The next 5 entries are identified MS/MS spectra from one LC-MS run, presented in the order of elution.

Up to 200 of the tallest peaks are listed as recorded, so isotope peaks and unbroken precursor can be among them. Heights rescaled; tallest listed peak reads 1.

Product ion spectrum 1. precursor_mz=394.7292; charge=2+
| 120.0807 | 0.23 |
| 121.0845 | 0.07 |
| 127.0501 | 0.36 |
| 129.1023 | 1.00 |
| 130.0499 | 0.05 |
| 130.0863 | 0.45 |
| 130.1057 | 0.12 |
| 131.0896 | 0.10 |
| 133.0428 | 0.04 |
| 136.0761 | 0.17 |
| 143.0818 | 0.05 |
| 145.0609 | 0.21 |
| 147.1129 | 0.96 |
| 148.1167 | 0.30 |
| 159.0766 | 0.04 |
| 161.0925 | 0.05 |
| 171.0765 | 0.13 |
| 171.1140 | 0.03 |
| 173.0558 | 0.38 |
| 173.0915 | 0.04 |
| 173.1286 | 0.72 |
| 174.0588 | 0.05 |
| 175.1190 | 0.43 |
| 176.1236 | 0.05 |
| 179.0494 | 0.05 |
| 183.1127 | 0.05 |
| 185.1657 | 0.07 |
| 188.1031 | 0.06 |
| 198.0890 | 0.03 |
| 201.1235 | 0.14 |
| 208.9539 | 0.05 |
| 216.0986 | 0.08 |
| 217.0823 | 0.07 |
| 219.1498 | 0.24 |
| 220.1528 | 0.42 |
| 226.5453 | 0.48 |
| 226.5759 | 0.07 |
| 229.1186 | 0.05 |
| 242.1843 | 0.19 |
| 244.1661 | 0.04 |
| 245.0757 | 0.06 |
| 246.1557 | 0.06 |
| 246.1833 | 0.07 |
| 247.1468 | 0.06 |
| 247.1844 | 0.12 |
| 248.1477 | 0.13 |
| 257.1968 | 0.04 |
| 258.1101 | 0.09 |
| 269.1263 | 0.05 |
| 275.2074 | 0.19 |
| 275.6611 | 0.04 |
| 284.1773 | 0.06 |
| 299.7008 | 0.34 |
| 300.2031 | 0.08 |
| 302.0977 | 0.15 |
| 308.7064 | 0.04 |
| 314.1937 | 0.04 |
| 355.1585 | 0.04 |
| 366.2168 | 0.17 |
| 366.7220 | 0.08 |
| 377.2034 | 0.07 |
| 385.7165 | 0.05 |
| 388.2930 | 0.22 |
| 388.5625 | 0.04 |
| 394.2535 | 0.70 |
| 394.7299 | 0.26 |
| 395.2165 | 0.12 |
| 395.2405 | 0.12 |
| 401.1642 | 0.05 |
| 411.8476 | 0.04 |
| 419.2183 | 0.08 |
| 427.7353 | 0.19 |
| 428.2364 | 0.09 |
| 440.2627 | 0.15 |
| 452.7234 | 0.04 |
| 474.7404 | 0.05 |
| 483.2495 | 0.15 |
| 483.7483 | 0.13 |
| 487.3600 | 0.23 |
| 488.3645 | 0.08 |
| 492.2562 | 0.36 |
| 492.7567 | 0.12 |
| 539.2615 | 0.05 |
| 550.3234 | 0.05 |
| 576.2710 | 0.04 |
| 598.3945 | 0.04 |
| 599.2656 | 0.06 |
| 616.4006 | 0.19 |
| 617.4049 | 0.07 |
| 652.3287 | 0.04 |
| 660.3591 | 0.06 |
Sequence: GDEVLKK
Probability: 99%
Other contenders: none
Theoretical neutral mass: 787.4440 Da
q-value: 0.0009
Protein's organism: Fervidobacterium changbaicum
Neutral mass: 787.444 Da
Identified fragments:
y1-H2O+: 129.1023
y1+: 147.1129
y1-NH3+: 130.0863
b2+: 173.0558
y5-H2O++: 299.7008
y1+ isotope: 148.1167
parent++: 394.7299
y4+: 487.3600
y3+: 388.2930
a2+: 145.0609
y2+: 275.2074
y5+: 616.4006
y6++: 366.2168
b3+: 302.0977
y1-H2O+ isotope: 130.1057
y1-NH3+ isotope: 131.0896
y5-H2O++ isotope: 300.2031
y6++ isotope: 366.7220
y4+ isotope: 488.3645
y5+ isotope: 617.4049
b2+ isotope: 174.0588
b4+: 401.1642
y5-H2O+: 598.3945
y5++: 308.7064
y2-H2O+: 257.1968

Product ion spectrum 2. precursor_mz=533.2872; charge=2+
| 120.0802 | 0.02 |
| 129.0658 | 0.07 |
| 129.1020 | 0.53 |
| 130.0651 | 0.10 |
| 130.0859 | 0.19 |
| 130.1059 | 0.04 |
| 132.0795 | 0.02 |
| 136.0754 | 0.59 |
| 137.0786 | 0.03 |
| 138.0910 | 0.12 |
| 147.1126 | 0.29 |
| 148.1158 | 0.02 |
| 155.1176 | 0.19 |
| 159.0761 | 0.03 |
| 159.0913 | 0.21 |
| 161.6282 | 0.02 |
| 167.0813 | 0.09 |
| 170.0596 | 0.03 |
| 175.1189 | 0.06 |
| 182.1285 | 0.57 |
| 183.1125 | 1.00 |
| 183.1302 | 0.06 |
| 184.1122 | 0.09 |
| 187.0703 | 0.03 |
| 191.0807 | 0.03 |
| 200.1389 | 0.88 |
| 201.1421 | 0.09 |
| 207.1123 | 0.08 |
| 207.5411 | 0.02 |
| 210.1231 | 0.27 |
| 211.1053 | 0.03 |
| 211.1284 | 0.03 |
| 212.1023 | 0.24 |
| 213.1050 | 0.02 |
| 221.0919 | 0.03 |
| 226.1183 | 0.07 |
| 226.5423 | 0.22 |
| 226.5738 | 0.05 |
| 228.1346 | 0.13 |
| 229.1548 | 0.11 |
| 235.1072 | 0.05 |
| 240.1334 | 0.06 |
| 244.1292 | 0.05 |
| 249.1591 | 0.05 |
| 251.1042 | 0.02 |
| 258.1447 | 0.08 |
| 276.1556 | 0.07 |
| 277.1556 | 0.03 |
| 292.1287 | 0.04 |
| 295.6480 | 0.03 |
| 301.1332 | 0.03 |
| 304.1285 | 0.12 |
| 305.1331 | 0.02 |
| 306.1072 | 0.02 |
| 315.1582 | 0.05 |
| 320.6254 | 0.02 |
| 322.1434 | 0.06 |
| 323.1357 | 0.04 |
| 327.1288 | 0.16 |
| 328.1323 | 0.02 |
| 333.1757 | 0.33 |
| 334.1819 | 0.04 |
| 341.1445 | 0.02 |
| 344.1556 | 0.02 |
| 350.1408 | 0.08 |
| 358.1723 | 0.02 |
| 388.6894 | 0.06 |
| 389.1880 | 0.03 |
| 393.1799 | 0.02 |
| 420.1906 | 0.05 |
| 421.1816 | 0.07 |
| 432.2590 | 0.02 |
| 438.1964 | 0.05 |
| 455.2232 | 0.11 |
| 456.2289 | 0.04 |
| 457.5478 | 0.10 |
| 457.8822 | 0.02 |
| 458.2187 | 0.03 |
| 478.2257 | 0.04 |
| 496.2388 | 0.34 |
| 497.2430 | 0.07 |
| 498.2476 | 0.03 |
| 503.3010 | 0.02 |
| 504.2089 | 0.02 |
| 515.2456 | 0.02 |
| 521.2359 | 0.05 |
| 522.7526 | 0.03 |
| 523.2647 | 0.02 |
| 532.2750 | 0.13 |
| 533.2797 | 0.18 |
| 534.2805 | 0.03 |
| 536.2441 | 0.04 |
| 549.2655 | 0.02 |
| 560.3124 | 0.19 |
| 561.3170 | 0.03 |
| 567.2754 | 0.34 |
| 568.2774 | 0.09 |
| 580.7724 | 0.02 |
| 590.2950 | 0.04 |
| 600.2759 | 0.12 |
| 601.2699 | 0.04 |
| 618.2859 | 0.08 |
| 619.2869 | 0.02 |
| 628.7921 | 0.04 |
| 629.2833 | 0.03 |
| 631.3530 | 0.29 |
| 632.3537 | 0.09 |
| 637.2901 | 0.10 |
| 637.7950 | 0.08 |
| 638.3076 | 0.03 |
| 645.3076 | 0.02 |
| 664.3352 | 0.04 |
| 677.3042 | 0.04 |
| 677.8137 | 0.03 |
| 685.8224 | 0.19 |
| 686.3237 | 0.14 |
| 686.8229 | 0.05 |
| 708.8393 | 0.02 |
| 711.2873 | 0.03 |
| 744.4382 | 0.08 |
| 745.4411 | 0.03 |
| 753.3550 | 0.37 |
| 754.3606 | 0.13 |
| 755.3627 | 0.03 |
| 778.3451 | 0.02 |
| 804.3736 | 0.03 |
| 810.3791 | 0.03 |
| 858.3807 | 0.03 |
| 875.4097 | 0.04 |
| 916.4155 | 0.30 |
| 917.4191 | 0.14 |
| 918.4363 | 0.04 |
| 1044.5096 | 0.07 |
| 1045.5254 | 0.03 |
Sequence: ASYIAGASIGR
Probability: 90%
Other contenders: none
Theoretical neutral mass: 1064.5615 Da
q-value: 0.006
Protein's organism: Fervidobacterium changbaicum
Neutral mass: 1064.560 Da
Identified fragments:
immonium Y: 136.0754
y7+: 631.3530
y6+: 560.3124
b3-H2O+: 304.1285
y7+ isotope: 632.3537
y8+: 744.4382
y1+: 175.1189
b3+: 322.1434
y6+ isotope: 561.3170
y8+ isotope: 745.4411
immonium Y isotope: 137.0786
b2+: 159.0761
y5+: 503.3010
y4+: 432.2590
b3-H2O+ isotope: 305.1331
Probably co-isolated: QVPNDKYWAYGEK (3+), giving y1+ 147.1126, b2+ 228.1346, y2+ 276.1556, y3+ 333.1757, y4+ 496.2388, y5+ 567.2754, y6+ 753.3550, y7+ 916.4155

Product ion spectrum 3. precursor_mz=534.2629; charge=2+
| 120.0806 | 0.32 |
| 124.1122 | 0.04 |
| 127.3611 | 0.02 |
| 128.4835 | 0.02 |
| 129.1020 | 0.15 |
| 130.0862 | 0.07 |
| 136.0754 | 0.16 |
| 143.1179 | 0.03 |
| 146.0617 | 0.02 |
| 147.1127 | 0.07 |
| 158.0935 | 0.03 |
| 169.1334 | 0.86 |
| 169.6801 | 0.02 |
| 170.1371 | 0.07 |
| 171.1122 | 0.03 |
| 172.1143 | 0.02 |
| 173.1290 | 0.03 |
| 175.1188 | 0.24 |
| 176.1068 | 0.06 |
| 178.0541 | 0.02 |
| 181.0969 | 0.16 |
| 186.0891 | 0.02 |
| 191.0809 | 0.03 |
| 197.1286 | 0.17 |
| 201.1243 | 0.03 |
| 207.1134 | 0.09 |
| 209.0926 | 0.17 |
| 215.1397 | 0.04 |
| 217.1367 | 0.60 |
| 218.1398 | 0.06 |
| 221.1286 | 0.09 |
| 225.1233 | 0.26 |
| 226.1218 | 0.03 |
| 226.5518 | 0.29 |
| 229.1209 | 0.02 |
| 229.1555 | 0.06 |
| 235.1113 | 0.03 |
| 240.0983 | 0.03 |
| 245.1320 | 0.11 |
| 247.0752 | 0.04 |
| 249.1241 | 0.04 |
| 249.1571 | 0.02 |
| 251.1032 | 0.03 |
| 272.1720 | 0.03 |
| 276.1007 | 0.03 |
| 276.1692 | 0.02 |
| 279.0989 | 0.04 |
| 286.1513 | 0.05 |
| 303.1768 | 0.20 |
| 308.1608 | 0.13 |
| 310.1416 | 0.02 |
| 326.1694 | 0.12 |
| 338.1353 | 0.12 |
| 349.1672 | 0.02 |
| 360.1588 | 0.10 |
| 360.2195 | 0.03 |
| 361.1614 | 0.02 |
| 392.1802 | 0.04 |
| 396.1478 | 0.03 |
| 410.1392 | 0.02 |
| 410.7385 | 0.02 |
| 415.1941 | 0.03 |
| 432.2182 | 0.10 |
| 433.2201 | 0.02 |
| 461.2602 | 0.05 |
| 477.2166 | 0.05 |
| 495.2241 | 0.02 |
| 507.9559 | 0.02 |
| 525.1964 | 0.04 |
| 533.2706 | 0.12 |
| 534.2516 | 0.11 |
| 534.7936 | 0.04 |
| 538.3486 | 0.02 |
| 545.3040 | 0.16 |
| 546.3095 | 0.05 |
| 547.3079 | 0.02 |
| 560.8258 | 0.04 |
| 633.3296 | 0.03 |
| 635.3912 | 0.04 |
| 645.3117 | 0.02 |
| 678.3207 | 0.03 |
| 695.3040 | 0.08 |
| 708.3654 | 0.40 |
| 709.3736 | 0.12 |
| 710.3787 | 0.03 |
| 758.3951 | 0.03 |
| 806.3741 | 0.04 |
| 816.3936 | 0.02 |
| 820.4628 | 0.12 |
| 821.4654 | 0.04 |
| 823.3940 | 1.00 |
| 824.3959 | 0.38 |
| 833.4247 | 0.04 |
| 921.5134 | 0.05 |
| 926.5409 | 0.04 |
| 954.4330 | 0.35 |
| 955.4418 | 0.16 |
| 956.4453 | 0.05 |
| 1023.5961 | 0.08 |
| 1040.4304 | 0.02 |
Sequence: LMDYLEQR
Probability: 99%
Other contenders: none
Theoretical neutral mass: 1066.5117 Da
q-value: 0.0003
Protein's organism: Fervidobacterium changbaicum
Neutral mass: 1066.511 Da
Identified fragments:
y6+: 823.3940
a2+: 217.1367
y5+: 708.3654
y6+ isotope: 824.3959
y7+: 954.4330
y1+: 175.1188
y2+: 303.1768
y7+ isotope: 955.4418
y4+: 545.3040
immonium Y: 136.0754
y5+ isotope: 709.3736
internal YLEQ: 534.2516
b2+: 245.1320
y3+: 432.2182
b3+: 360.1588
a2+ isotope: 218.1398
y7+ 2nd isotope: 956.4453
y2-NH3+: 286.1513
y4+ isotope: 546.3095
internal MD: 247.0752
y6-NH3+: 806.3741
internal DYL: 392.1802
internal DY: 279.0989
y1-NH3+: 158.0935
y5+ 2nd isotope: 710.3787
internal DY-CO: 251.1032
y3-NH3+: 415.1941
internal MDY: 410.1392
b3+ isotope: 361.1614
y4+ 2nd isotope: 547.3079
y3+ isotope: 433.2201

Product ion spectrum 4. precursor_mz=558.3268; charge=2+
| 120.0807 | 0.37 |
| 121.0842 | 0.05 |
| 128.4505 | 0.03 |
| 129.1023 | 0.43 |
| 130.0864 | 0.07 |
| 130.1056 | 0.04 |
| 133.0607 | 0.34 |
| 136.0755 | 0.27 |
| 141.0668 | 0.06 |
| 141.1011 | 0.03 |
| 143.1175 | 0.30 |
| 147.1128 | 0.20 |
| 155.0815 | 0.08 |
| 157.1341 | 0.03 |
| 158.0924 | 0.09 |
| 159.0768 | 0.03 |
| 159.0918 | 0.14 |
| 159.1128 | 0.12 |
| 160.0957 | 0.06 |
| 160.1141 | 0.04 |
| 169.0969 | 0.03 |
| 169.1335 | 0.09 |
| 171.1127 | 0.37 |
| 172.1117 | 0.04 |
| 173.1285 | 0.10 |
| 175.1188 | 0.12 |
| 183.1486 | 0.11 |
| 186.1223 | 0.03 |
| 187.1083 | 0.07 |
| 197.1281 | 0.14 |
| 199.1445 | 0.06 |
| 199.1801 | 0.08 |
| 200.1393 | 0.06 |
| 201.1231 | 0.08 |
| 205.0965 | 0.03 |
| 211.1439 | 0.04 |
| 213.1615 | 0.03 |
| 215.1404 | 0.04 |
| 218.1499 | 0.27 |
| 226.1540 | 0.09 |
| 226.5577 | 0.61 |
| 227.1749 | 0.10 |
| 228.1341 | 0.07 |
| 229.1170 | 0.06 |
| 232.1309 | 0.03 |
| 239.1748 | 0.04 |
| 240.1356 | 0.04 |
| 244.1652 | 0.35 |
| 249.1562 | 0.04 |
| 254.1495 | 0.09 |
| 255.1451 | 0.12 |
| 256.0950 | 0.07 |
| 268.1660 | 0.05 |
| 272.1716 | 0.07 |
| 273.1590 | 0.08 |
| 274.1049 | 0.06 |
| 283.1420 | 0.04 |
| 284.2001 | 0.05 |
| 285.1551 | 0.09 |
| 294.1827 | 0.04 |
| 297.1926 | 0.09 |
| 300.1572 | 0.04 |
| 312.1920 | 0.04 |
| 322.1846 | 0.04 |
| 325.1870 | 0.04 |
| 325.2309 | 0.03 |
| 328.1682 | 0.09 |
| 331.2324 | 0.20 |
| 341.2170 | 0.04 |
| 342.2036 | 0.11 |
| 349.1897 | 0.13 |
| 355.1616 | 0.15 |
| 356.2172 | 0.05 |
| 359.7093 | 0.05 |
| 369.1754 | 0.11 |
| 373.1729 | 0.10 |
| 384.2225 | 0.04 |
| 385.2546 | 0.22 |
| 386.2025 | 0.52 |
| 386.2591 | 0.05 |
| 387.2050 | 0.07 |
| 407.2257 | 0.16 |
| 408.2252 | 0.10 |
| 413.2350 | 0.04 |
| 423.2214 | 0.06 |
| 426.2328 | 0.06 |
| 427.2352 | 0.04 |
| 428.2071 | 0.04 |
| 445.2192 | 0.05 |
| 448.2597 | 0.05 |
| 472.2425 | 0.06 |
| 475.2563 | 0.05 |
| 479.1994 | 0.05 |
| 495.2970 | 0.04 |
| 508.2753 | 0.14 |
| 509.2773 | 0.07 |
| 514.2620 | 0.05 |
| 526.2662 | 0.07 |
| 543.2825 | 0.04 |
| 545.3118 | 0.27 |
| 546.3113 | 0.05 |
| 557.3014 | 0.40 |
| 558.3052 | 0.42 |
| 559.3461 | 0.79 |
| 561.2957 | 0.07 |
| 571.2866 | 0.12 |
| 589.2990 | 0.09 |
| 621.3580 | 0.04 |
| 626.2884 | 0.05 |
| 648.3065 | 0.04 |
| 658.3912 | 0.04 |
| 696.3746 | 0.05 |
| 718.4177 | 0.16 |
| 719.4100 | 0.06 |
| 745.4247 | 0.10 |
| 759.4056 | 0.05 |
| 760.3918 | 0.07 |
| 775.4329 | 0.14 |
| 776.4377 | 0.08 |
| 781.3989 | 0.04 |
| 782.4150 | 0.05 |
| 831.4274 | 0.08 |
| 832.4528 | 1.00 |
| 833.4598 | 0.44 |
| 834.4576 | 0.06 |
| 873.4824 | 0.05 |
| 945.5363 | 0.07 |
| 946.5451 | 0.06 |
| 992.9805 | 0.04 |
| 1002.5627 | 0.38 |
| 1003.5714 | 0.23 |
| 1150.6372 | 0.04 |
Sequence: LGIGGPITYPK
Probability: 95%
Other contenders: IGIGGPITYPK - 5%
Theoretical neutral mass: 1114.6386 Da
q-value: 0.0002
Protein's organism: Fervidobacterium changbaicum
Neutral mass: 1114.639 Da
Identified fragments for the first candidate:
y8+: 832.4528
y8+ isotope: 833.4598
y1-H2O+: 129.1023
y10+: 1002.5627
b2+: 171.1127
y2+: 244.1652
a2+: 143.1175
immonium Y: 136.0755
y10+ isotope: 1003.5714
y1+: 147.1128
y6+: 718.4177
y3+: 407.2257
y4+: 508.2753
y7+: 775.4329
internal GIGG: 285.1551
y2-H2O+: 226.1540
y7+ isotope: 776.4377
y9+: 945.5363
y4+ isotope: 509.2773
internal GIG: 228.1341
y1-NH3+: 130.0864
y8+ 2nd isotope: 834.4576
y9+ isotope: 946.5451
b3+: 284.2001
internal PITY: 475.2563
internal GPI: 268.1660
y6++: 359.7093
internal PIT-H2O: 294.1827
y1-H2O+ isotope: 130.1056
y5+: 621.3580
b6+: 495.2970
internal IGGP: 325.1870
b4+: 341.2170
internal PIT: 312.1920

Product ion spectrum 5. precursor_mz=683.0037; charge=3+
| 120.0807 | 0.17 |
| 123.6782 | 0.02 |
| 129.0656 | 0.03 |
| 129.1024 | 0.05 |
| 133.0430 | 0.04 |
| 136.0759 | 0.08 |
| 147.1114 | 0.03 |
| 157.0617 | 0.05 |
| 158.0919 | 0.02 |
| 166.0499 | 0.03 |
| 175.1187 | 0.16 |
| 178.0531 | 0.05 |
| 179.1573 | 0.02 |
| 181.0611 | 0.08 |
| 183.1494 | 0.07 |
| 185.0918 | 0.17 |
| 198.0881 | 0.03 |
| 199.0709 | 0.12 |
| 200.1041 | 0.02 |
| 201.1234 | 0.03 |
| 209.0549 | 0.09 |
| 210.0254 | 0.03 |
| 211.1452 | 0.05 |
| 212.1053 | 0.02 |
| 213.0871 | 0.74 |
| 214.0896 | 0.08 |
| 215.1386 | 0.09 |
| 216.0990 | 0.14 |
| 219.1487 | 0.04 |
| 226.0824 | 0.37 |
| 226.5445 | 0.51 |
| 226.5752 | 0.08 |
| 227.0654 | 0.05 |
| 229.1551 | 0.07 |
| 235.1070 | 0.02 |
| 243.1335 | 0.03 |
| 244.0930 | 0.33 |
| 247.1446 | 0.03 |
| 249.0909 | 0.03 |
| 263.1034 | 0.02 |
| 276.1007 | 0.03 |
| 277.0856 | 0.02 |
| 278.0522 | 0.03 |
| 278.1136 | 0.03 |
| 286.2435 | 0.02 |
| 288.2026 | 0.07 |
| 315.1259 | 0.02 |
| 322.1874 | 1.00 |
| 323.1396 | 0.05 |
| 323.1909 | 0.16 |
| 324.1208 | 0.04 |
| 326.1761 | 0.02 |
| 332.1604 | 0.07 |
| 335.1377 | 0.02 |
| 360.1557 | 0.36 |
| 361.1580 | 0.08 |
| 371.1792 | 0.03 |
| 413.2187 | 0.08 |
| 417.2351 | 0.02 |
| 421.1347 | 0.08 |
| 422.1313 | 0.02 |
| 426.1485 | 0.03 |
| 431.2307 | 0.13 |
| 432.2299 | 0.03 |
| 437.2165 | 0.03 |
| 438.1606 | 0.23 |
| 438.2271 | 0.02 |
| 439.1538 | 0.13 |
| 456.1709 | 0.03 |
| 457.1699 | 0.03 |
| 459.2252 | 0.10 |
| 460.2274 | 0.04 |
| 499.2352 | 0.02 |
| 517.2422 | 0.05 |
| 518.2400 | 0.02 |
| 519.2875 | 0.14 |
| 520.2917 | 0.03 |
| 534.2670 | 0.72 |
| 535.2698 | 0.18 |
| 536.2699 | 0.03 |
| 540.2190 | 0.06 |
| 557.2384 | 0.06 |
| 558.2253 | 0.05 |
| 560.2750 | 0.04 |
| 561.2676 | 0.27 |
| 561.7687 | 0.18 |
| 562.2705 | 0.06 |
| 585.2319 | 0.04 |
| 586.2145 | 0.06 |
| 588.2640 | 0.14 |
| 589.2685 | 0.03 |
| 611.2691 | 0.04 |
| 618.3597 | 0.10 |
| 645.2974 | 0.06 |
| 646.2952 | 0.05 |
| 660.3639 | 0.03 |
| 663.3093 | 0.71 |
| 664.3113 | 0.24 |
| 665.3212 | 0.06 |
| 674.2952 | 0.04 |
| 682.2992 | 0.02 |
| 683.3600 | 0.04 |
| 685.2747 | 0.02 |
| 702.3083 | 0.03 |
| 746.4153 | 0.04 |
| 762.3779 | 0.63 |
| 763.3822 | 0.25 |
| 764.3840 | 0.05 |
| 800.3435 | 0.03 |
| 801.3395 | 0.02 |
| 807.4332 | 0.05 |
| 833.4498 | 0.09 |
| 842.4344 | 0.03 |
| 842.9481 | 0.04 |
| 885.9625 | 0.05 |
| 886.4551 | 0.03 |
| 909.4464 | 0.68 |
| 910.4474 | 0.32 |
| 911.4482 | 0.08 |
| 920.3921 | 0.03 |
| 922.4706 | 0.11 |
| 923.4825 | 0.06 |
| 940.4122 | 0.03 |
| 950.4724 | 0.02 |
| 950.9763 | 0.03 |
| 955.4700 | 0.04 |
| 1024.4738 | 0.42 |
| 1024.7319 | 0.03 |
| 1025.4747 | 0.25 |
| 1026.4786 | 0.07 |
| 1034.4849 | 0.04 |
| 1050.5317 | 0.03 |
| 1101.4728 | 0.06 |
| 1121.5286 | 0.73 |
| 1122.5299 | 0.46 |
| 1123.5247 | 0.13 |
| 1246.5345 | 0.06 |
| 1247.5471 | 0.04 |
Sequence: M(+15.99)ESVDRYFGISQVGSTVR
Probability: 90%
Other contenders: none
Theoretical neutral mass: 2045.9840 Da
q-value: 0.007
Protein's organism: Fervidobacterium changbaicum
Neutral mass: 2045.989 Da
Identified fragments:
b2-CH4SO+: 213.0871
immonium F: 120.0807
y1+: 175.1187
y5+: 519.2875
y6+: 618.3597
y8+: 833.4498
immonium Y: 136.0759
b2-CH4SO+ isotope: 214.0896
b9+: 1101.4728
y16++: 885.9625
y7+: 746.4153
y15++: 842.4344
y5+ isotope: 520.2917
a2+: 249.0909
y17++ isotope: 950.9763
y17++: 950.4724
b2+: 277.0856
y8++: 417.2351
y1-NH3+: 158.0919

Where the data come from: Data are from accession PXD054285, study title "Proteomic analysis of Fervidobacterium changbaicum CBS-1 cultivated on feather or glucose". Species of origin: Fervidobacterium changbaicum. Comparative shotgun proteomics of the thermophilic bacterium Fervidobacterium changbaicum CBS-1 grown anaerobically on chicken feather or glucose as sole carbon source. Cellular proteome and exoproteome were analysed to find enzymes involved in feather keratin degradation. Conditions of this sample: strain: CBS-1; genome: CP026721. The protein sample was treated with trypsin for digestion. The data come from Orbitrap Exploris 480.